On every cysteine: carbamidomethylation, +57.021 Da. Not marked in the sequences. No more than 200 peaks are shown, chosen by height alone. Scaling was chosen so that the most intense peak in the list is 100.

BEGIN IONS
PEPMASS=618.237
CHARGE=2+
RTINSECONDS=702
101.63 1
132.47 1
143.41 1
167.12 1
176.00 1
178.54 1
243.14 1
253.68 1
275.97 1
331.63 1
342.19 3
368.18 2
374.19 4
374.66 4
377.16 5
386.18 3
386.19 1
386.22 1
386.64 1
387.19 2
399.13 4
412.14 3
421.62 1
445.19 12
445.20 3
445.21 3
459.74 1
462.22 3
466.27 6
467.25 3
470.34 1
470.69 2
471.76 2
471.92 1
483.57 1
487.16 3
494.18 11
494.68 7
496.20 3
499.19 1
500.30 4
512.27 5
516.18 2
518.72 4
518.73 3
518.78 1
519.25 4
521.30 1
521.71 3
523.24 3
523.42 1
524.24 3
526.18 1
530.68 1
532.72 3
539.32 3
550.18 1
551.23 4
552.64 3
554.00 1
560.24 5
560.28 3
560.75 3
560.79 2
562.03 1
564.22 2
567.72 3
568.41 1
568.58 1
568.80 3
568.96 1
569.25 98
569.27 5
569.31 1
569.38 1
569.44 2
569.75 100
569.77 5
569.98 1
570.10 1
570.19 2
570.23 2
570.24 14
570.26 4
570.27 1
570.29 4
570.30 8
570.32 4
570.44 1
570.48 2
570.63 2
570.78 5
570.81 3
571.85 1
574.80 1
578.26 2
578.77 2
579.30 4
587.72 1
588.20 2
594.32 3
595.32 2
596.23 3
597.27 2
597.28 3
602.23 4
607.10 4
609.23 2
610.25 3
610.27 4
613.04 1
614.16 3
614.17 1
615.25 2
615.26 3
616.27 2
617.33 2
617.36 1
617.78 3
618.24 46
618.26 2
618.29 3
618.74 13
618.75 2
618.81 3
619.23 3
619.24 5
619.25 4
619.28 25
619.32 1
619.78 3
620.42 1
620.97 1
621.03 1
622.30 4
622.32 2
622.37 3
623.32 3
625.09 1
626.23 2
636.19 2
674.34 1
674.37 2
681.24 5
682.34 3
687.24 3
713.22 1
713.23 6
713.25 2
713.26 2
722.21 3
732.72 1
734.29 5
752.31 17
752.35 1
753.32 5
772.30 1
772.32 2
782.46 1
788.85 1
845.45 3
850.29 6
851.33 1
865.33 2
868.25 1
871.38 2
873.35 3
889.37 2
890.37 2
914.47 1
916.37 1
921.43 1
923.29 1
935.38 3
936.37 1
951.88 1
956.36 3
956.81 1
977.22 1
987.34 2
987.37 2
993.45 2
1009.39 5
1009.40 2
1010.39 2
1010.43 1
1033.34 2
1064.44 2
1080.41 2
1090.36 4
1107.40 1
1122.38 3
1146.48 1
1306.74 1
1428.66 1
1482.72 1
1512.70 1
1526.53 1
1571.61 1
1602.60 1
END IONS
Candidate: TFHHVY(+79.97)S(+79.97)GK - 99%
Modified residues: phosphorylation on Y6 and phosphorylation on S7; Formula: C50H72N14O19P2; Calculated monoisotopic mass: 1234.4573 Da; Explained intensity: 35%; Bond coverage: 6 of 8; Protein match: Nucleolar RNA helicase 2 (DDX21, Q9NR30); Residues: 216-224; Species: Homo sapiens; Precursor neutral mass: 1234.459 Da
Peak identities:
  614.16 y4
  713.23 y5
  850.29 y6
  987.34 y7
  494.18 y7 2+
  567.72 y8 2+
  386.18 b3
  523.24 b4
  622.32 b5
  865.33 b6
  516.18 y4-H3PO4
  615.26 y5-H3PO4
  752.31 y6-H3PO4
  889.37 y7-H3PO4
  445.19 y7-H3PO4 2+
  518.72 y8-H3PO4 2+
  368.18 b3-H2O
  496.20 b8-H3PO4 2+
  569.25 precursor-H3PO4 2+
  609.23 precursor-H2O 2+
  618.24 precursor 2+
  374.19 int(HHV)
  494.68 y7 2+ iso1
  618.74 precursor 2+ iso1
  753.32 y6-H3PO4 iso1
  890.37 y7-H3PO4 iso1

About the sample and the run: The sample was obtained from Homo sapiens. Conditions of this sample: strain: HEK293T; material: cell lysate; extract: TiO2 phosphopeptide enrichment. Proteins were cut into peptides with trypsin.